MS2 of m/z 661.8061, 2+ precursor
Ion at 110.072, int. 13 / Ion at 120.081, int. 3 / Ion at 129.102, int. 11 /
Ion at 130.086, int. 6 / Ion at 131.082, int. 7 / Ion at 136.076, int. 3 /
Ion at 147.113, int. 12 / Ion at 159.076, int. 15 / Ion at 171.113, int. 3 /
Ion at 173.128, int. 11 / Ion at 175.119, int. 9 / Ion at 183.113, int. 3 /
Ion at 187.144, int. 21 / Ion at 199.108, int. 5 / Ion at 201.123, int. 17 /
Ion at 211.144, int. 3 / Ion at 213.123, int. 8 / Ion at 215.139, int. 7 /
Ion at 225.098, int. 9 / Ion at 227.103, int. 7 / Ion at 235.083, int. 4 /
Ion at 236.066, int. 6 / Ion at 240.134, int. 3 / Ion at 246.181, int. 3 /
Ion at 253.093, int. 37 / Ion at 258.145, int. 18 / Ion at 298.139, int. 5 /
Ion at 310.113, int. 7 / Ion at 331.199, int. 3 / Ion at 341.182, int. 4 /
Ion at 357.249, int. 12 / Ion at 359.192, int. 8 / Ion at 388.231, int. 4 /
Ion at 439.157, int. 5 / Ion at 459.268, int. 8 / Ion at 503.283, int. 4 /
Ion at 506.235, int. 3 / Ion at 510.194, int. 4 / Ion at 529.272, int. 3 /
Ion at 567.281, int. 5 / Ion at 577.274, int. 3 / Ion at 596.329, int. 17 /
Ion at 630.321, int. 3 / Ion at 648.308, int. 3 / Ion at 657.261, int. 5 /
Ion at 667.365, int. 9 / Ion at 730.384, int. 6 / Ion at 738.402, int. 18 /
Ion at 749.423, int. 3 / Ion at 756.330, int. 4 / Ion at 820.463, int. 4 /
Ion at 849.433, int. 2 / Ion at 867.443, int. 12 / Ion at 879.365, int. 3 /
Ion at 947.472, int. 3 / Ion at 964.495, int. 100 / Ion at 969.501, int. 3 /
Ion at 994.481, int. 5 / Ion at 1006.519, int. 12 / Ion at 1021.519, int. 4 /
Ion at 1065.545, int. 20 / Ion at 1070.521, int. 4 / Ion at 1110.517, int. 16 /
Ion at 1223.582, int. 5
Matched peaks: 110.072 imm(H); 120.081 imm(F); 129.102 y1-H2O; 130.086 y1-NH3; 147.113 y1; 225.098 a2; 235.083 b2-H2O; 246.181 y2; 253.093 b2; 310.113 b3; 439.157 b4; 503.283 y5-CH4SO; 510.194 b5; 567.281 y5; 657.261 b6; 749.423 y7-CH4SO; 756.330 b7; 1006.519 y10-CH4SO; 1070.521 y10
Potential peptides:
* DHGEAFVSSM[Oxidation]VK (confidence 99%)
Elemental formula: C56H87N15O20S | Mass error: +0.3 ppm | Bond coverage: 8 of 11 | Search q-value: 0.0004

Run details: Species in the dataset: Spodoptera frugiperda and Trichoplusia ni. Conditions of this sample: strain: Sf21; material: cells; extract: tryptic peptides, high pH reversed-phase prefractionated; method: MaxQuant Andromeda peak list, HCD FTMS. Enzyme used for proteolysis: trypsin. Fragment peaks have been charge-reduced to 1+ wherever their charge could be determined.